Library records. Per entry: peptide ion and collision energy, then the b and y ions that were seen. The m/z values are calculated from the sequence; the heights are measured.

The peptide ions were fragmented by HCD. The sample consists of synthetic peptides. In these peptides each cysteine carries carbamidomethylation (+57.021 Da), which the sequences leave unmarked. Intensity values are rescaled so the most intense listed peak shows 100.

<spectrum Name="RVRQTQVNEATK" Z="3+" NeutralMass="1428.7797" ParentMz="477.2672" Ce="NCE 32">
<mzs>147.113 248.160 319.198 385.225 434.759 491.781 556.302 591.821 642.344</mzs>
<intensities>24 14 4 7 5 22 100 47 23</intensities>
<label>"y1" "y2" "y3" "b6²⁺" "b7²⁺" "b8²⁺" "b9²⁺" "b10²⁺" "b11²⁺"</label>
</spectrum>

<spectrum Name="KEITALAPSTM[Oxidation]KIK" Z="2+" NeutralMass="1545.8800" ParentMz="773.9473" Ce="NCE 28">
<mzs>147.113 258.145 260.197 371.229 388.292 472.277 535.327 543.314 588.836 644.352 645.378 656.398 700.895 709.900 723.407 727.435 820.460 891.497 1004.581 1075.618 1159.603 1176.666 1287.698 1289.750 1418.792</mzs>
<intensities>5 13 9 38 6 13 3 34 3 3 13 41 26 16 3 64 100 64 44 28 6 39 4 17 6</intensities>
<label>"y1" "b2" "y2" "b3" "y3" "b4" "y4" "b5" "y11²⁺" "b12²⁺" "y12²⁺" "b6" "b13²⁺" "y13²⁺" "y6" "b7" "y7" "y8" "y9" "y10" "b11" "y11" "b12" "y12" "y13"</label>
</spectrum>

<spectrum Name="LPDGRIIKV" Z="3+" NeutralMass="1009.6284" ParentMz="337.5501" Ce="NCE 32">
<mzs>118.086 211.144 246.181 270.150 326.692 343.240 400.753 449.279 539.294 652.378 685.472 800.499</mzs>
<intensities>23 6 48 4 6 7 16 14 20 33 45 100</intensities>
<label>"y1" "b2" "y2" "b5²⁺" "b6²⁺" "y6²⁺" "y7²⁺" "y8²⁺" "b5" "b6" "y6" "y7"</label>
</spectrum>

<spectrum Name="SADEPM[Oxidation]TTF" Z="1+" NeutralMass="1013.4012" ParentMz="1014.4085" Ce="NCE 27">
<mzs>274.103 403.146 500.199 515.217 612.270 647.234 741.312 748.282 849.329 856.339</mzs>
<intensities>2 4 3 2 100 8 2 8 10 1</intensities>
<label>"b3" "b4" "b5" "y4" "y5" "b6" "y6" "b7" "b8" "y7"</label>
</spectrum>

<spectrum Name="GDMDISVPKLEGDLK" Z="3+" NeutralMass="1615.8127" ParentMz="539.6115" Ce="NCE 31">
<mzs>147.113 173.056 260.197 304.096 375.224 401.737 419.123 432.245 450.263 499.798 532.207 543.314 561.288 599.856 657.369 674.372 722.889 802.467 899.520 998.588 1085.620 1185.582</mzs>
<intensities>16 20 59 4 1 3 14 9 76 13 2 31 9 34 61 20 25 8 100 6 15 4</intensities>
<label>"y1" "b2" "y2" "b3" "y3" "y7²⁺" "b4" "y4" "y8²⁺" "y9²⁺" "b5" "y10²⁺" "y5" "y11²⁺" "y12²⁺" "y6" "y13²⁺" "y7" "y8" "y9" "y10" "b11"</label>
</spectrum>

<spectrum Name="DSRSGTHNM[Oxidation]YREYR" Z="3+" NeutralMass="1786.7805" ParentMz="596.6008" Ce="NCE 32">
<mzs>175.119 338.182 359.167 371.167 428.189 524.237 592.767 604.269 661.289 671.802 715.318 725.810 741.327 1047.468</mzs>
<intensities>32 100 7 6 23 7 11 8 7 12 21 34 9 7</intensities>
<label>"y1" "y2" "b3" "b7²⁺" "b8²⁺" "y7²⁺" "y8²⁺" "b6" "b11²⁺" "y10²⁺" "y11²⁺" "b12²⁺" "b7" "y7"</label>
</spectrum>

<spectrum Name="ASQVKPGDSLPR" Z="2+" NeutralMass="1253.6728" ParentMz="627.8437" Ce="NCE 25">
<mzs>159.076 175.119 272.172 287.135 385.256 386.203 435.246 472.288 484.780 514.298 548.809 587.315 592.325 611.351 644.336 741.389 783.400 869.484 968.552 983.516 1096.611</mzs>
<intensities>1 2 4 31 1 37 11 25 5 4 8 1 8 1 2 100 14 22 9 2 1</intensities>
<label>"b2" "y1" "y2" "b3" "y3" "b4" "y8²⁺" "y4" "y9²⁺" "b5" "y10²⁺" "y5" "y11²⁺" "b6" "y6" "y7" "b8" "y8" "y9" "b10" "y10"</label>
</spectrum>

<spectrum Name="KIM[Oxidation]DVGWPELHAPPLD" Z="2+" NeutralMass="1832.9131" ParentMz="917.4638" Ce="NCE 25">
<mzs>242.186 344.182 389.222 441.234 504.249 512.271 603.317 649.330 660.339 661.832 697.350 745.877 762.414 794.403 796.874 846.418 850.945 853.416 988.510 1072.513 1174.589 1185.597 1231.611 1322.656 1330.679 1393.693</mzs>
<intensities>1 5 2 100 7 10 9 4 2 3 9 6 4 1 2 18 13 3 23 3 2 3 9 5 5 21</intensities>
<label>"b2" "y3" "b3" "y4" "b4" "y5" "b5" "y6" "b6" "b11²⁺" "b12²⁺" "b13²⁺" "y7" "b14²⁺" "y14²⁺" "b7" "b15²⁺" "y15²⁺" "y9" "b9" "y10" "b10" "y11" "b11" "y12" "b12"</label>
</spectrum>